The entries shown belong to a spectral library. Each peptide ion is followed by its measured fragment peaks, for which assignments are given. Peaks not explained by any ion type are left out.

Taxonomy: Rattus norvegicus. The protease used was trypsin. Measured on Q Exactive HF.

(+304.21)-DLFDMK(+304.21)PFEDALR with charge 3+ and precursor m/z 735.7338
add_peak(120.081, 11) (immonium F)
add_peak(175.119, 20) (y1)
add_peak(305.215, 9) (intact tag)
add_peak(359.240, 33) (y3)
add_peak(420.242, 15) (b1)
add_peak(474.268, 9) (y4)
add_peak(533.326, 6) (b2)
add_peak(795.422, 26) (b4)
add_peak(847.431, 37) (y7)
add_peak(926.461, 5) (b5)
add_peak(1279.737, 6) (y8)
add_peak(1330.768, 5) (a6)
add_peak(1358.767, 32) (b6)
add_peak(1410.775, 31) (y9)
add_peak(1525.804, 8) (y10)
add_peak(1672.871, 7) (y11)
add_peak(1785.953, 17) (y12)
add_peak(1846.955, 15) (b10)
add_peak(1900.978, 5) (b11-NH3)
add_peak(2205.188, 100) (p)
Certainty: 0.99

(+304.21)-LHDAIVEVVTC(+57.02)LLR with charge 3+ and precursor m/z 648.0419
add_peak(110.071, 9) (immonium H)
add_peak(175.119, 6) (y1)
add_peak(201.123, 2) (int. VT)
add_peak(229.118, 4) (int. VE)
add_peak(253.094, 1) (int. HD)
add_peak(262.086, 1) (int. TC(+57.02))
add_peak(271.177, 1) (y2-NH3)
add_peak(288.203, 1) (y2)
add_peak(305.215, 1) (intact tag)
add_peak(328.187, 2) (int. VEV)
add_peak(375.170, 2) (int. TC(+57.02)L)
add_peak(390.304, 2) (a1)
add_peak(401.288, 1) (y3)
add_peak(418.299, 14) (b1)
add_peak(527.363, 4) (a2)
add_peak(555.358, 17) (b2)
add_peak(561.318, 5) (y4)
add_peak(642.390, 1) (a3)
add_peak(645.339, 1) (y5-NH3)
add_peak(662.366, 15) (y5)
add_peak(670.385, 96) (b3)
add_peak(713.427, 10) (a4)
add_peak(741.422, 100) (b4)
add_peak(761.434, 22) (y6)
add_peak(826.511, 18) (a5)
add_peak(854.506, 22) (b5)
add_peak(860.503, 23) (y7)
add_peak(925.581, 1) (a6)
add_peak(953.574, 6) (b6)
add_peak(971.533, 4) (y8-H2O)
add_peak(989.545, 36) (y8)
add_peak(1070.603, 1) (y9-H2O)
add_peak(1082.618, 10) (b7)
add_peak(1088.614, 32) (y9)
add_peak(1201.698, 6) (y10)
add_peak(1272.736, 3) (y11)
add_peak(1387.764, 2) (y12)
Certainty: 0.99

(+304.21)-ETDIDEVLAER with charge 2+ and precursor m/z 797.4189
add_peak(158.093, 2) (y1-NH3)
add_peak(175.119, 15) (y1)
add_peak(287.135, 1) (y2-NH3)
add_peak(305.215, 5) (intact tag)
add_peak(358.174, 2) (y3-NH3)
add_peak(375.199, 2) (y3)
add_peak(406.263, 1) (a1)
add_peak(434.257, 5) (b1)
add_peak(471.257, 1) (y4-NH3)
add_peak(488.283, 2) (y4)
add_peak(535.304, 1) (b2)
add_peak(587.352, 7) (y5)
add_peak(650.333, 9) (b3)
add_peak(698.385, 1) (y6-H2O)
add_peak(716.395, 24) (y6)
add_peak(763.417, 3) (b4)
add_peak(831.421, 3) (y7)
add_peak(878.443, 10) (b5)
add_peak(944.506, 20) (y8)
add_peak(1007.487, 13) (b6)
add_peak(1042.508, 1) (y9-NH3)
add_peak(1059.533, 3) (y9)
add_peak(1106.555, 7) (b7)
add_peak(1160.581, 9) (y10)
add_peak(1219.641, 3) (b8)
add_peak(1290.680, 1) (b9)
add_peak(1593.827, 100) (p)
Certainty: 0.99